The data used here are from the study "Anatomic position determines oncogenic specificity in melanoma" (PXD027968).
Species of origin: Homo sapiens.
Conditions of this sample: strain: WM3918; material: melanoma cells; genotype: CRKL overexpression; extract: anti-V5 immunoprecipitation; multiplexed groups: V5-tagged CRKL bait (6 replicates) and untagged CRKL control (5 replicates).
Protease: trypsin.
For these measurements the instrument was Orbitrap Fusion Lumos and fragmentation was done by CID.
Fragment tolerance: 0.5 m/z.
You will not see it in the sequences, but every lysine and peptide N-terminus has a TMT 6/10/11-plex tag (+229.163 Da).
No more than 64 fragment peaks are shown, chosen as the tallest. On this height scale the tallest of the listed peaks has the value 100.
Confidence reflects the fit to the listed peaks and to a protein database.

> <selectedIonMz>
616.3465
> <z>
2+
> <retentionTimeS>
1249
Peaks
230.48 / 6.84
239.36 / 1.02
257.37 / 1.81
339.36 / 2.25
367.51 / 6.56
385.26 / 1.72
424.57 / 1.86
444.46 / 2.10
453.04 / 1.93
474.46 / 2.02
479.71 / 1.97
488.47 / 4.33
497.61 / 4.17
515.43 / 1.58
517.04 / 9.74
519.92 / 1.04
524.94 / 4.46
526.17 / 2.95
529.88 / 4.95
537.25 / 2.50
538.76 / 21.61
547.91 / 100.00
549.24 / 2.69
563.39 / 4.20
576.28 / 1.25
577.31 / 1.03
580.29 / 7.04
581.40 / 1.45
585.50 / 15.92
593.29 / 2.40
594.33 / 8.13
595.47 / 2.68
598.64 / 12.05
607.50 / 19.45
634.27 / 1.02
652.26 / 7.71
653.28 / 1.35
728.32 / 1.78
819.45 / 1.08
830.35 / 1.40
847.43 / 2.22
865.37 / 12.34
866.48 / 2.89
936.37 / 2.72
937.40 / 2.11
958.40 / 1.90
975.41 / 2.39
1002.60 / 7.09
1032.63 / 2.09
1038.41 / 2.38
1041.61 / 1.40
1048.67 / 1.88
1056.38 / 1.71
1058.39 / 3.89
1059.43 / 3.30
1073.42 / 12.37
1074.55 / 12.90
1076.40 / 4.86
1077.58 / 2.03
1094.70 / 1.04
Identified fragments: y7 = 652.26; y9 = 865.37; b3 = 580.29; b8 = 975.41; b9 = 1076.40; b9(2+) = 538.76; y6-H2O = 537.25; b3-NH3 = 563.39; p-H2O(2+) = 607.50; b3 isotope = 581.40; y7 isotope = 653.28; y9 isotope = 866.48; b9 isotope = 1077.58
Proposed sequence: HGRPGIGATH (0.99)
Molecular formula: C50[13C]4H87N18[15N]O14
Error: +0.0 ppm
Matched intensity: 25%
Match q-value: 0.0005
Protein match: Small ribosomal subunit protein uS19 (RPS15, P62841)
Position in protein: 128-137
Organism: Homo sapiens
Precursor neutral mass: 1230.678 Da
Stretches of unproven order: G2-R3, P4-A8